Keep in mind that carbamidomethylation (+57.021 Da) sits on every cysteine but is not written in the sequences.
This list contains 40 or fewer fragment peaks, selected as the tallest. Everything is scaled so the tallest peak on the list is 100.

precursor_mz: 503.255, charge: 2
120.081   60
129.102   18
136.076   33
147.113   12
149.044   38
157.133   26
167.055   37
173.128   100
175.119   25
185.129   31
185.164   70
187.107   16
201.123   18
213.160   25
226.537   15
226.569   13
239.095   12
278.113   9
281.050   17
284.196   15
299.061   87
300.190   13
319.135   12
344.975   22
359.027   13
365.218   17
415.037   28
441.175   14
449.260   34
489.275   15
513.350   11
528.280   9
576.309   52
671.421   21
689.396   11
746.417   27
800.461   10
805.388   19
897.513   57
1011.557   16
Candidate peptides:
1) SINYYFAK	confident
PTMs: none; Formula: C49H68N10O13; Calculated monoisotopic mass: 1004.4967 Da; Share of listed intensity explained: 28%; Backbone bonds with an ion: 4 of 7; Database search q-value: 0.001; Taxon: Fervidobacterium changbaicum; Observed mass: 1004.495 Da; Stretches of unproven order: S1-I2, N3-Y4, F6-A7
Fragment ions:
120.081   60 (imm F)
129.102   18 (y_1-H2O)
136.076   33 (imm Y)
147.113   12 (y_1)
149.044   38 (?)
157.133   26 (?)
167.055   37 (?)
173.128   100 (a_2)
175.119   25 (?)
185.129   31 (?)
185.164   70 (?)
187.107   16 (?)
201.123   18 (b_2)
213.160   25 (?)
226.537   15 (?)
226.569   13 (?)
239.095   12 (?)
278.113   9 (?)
281.050   17 (?)
284.196   15 (?)
299.061   87 (?)
300.190   13 (?)
319.135   12 (?)
344.975   22 (?)
359.027   13 (?)
365.218   17 (y_3)
415.037   28 (?)
441.175   14 (internal NYY)
449.260   34 (?)
489.275   15 (?)
513.350   11 (?)
528.280   9 (y_4)
576.309   52 (?)
671.421   21 (?)
689.396   11 (?)
746.417   27 (?)
800.461   10 (?)
805.388   19 (y_6)
897.513   57 (?)
1011.557   16 (?)
Probably co-isolated: VIAIVNPESAPLKR/3 at m/z 502.97, with y_1 175.119, b_2 213.160, b_3 284.196, y_4 513.350, y_6 671.421, y_7 800.461, y_8 897.513, y_9 1011.557

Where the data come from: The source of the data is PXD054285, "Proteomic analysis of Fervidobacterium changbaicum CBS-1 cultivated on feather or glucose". This sample is of Fervidobacterium changbaicum origin. Conditions of this sample: strain: CBS-1; genome: CP026721. Protein digestion was performed with trypsin. Note that the instrument was Orbitrap Exploris 480.